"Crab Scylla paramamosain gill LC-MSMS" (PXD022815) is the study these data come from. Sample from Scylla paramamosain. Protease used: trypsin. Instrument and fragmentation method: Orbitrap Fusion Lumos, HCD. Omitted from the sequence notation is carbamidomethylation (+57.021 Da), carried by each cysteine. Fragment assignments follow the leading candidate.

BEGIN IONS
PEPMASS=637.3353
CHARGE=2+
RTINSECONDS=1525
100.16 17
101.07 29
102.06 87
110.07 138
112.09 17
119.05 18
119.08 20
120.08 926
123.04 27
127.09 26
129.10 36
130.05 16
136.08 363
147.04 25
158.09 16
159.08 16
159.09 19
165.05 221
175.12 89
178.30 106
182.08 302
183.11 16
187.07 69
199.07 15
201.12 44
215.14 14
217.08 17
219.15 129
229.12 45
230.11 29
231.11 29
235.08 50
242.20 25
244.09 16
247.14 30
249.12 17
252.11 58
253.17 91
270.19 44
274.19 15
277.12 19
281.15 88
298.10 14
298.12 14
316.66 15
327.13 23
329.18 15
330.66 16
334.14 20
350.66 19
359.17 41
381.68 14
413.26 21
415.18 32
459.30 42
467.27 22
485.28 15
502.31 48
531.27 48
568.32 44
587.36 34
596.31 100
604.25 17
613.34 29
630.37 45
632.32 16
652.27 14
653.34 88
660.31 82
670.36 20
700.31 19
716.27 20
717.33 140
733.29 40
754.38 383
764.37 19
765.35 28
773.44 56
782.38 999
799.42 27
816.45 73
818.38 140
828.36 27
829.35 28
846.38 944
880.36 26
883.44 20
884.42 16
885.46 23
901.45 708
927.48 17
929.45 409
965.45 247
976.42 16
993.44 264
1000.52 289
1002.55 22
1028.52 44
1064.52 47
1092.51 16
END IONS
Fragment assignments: 175.12 -> y1+ +R; 274.19 -> y2+ +V; 502.31 -> y4+ +GK[Carbamyl]; 630.37 -> y5+ +Q; 816.45 -> y6+ +W; 229.12 -> b2+ +LD; 158.09 -> y1-NH3+; 485.28 -> y4-NH3+; 613.34 -> y5-NH3+; 799.42 -> y6-NH3+; 927.48 -> y7-NH3+; 1028.52 -> y8-NH3+; 201.12 -> a2+; 101.07 -> Q immonium; 112.09 -> R-NH3 immonium; 159.09 -> W immonium
Ranking:
1) LDTQWQGK[Carbamyl]VR (prob. 0.40)
2) anything else (prob. 0.60)
Neutral mass: 1272.656 Da